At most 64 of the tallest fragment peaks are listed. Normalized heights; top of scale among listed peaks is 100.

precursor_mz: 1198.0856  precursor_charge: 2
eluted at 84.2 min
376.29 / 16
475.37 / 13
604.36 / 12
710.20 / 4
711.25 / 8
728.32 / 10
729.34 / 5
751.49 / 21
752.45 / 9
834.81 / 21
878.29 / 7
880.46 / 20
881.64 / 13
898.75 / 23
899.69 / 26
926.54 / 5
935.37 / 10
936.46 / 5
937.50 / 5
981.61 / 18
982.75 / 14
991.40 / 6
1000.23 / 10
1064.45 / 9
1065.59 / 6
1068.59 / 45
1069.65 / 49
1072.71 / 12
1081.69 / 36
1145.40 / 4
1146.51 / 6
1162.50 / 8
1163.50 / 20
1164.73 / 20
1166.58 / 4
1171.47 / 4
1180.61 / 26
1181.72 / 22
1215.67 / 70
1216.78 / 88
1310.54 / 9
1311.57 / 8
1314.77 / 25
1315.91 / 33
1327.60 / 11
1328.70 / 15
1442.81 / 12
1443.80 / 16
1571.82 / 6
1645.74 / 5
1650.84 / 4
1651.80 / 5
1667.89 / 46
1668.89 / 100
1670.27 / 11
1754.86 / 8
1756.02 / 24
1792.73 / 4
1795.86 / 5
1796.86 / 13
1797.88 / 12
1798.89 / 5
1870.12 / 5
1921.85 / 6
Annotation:
m/z 1215.67: y8
m/z 1667.89: y12
m/z 1068.59: y7
m/z 1180.61: b10
m/z 1314.77: y9
m/z 1181.72: b10 13C
m/z 834.81: y12^2
m/z 751.49: y4
m/z 1163.50: b10-NH3
m/z 880.46: y5
m/z 981.61: y6
m/z 376.29: y1
m/z 982.75: y6 13C
m/z 475.37: y2
m/z 881.64: y5 13C
m/z 604.36: y3
m/z 1442.81: y10
m/z 1327.60: b11
m/z 728.32: b6
m/z 935.37: b8-H2O
m/z 1064.45: b9-NH3
m/z 752.45: y4 13C
m/z 1310.54: b11-NH3
m/z 1311.57: b11-NH3 13C
m/z 711.25: b6-NH3
m/z 1754.86: y13
m/z 1162.50: b10-H2O
m/z 1065.59: b9-NH3 13C
m/z 729.34: b6 13C
m/z 1651.80: y12-NH3 13C
m/z 1650.84: y12-NH3
m/z 710.20: b6-H2O
Match: AYYENSPQQVFSTEFEVK[TMT6plex]
How sure: very strong, 99%
Modifications: a TMT 6/10/11-plex tag on K18; Calculated monoisotopic mass: 2394.1582 Da; Mass error: -0.7 ppm; From protein: Complement C3 (C3, P01024); Location: 208-225; Species: Homo sapiens; Neutral mass: 2394.157 Da

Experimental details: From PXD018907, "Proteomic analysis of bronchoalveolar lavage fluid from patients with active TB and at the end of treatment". The sample was taken from Homo sapiens. Sample details: material: bronchoalveolar lavage fluid supernatant; mixed groups: active TB pretreatment and end of treatment in one TMT set; extract: albumin and IgG depleted, C18 StageTip fractionated peptides; fraction: fraction 3. The protein sample was treated with trypsin for digestion. Peptides were fragmented with CID and the spectra were recorded on Orbitrap Fusion Lumos. The fragment scans are low resolution (about ±0.5 m/z).